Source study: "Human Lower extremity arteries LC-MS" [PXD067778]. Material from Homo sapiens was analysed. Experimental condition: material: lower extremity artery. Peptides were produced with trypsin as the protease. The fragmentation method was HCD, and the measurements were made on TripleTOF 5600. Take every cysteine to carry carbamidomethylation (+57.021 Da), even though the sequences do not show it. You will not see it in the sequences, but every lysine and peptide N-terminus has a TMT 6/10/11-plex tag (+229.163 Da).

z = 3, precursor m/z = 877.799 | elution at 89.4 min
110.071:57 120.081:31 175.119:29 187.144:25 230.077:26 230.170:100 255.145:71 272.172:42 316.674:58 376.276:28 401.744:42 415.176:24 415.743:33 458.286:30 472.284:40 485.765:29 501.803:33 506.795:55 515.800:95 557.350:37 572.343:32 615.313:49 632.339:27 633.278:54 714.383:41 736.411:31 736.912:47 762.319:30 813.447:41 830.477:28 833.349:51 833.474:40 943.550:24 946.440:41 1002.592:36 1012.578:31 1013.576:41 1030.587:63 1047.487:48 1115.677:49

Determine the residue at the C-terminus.
R, that is, arginine.

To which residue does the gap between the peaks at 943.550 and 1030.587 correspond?
Taking the difference yields 87.037, in agreement with serine (S), residue mass 87.032.

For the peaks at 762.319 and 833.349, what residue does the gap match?
The spacing of 71.030 matches alanine (A), whose residue mass is 71.037.

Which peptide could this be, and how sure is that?
MRDVVLSIVNDLTIAESNCPR (99%)

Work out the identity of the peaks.
- y1, 175.119
- internal ND, 230.077
- cleaved tag, 230.170
- y2-NH3, 255.145
- y2, 272.172
- b3++, 316.674
- y3-NH3, 415.176
- b5++, 415.743
- b6++, 472.284
- b7-H2O++, 506.795
- b7++, 515.800
- b8++, 572.343
- b3-NH3, 615.313
- b3, 632.339
- y5, 633.278
- b4-NH3, 714.383
- b11++, 736.411
- b11++ 13C, 736.912
- y6, 762.319
- b5-NH3, 813.447
- b5, 830.477
- y7, 833.349
- b6, 943.550
- y8, 946.440
- a7, 1002.592
- b7-H2O, 1012.578
- b7-NH3, 1013.576
- b7, 1030.587
- y9, 1047.487

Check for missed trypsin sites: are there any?
1; cleavage was missed after R2.